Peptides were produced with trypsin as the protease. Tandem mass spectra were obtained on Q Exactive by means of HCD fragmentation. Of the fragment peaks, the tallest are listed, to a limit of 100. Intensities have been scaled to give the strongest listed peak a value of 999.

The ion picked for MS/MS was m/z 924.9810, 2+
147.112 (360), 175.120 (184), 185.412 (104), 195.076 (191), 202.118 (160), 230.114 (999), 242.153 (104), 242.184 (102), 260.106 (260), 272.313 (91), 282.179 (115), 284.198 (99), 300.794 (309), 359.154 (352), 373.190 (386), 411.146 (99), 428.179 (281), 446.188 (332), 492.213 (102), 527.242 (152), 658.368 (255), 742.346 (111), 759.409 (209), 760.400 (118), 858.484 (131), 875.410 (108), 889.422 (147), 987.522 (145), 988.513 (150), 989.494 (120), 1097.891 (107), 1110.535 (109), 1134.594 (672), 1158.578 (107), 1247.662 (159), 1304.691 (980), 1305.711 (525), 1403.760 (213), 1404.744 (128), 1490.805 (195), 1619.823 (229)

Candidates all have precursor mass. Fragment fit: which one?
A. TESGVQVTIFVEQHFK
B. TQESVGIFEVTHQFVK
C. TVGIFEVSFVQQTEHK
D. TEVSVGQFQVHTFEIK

Result: B, TQESVGIFEVTHQFVK. Matching the b and y ions to the spectrum gives 2 for A, 14 for B, 1 for C and 2 for D.

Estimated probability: 99%
Peaks accounted for:
- 147.112: y1
- 202.118: a2
- 230.114: b2
- 359.154: b3
- 428.179: b4-H2O
- 446.188: b4
- 527.242: b5-H2O
- 658.368: y5
- 759.409: y6
- 858.484: y7
- 987.522: y8
- 1134.594: y9
- 1247.662: y10
- 1304.691: y11
- 1403.760: y12
- 1490.805: y13
- 1619.823: y14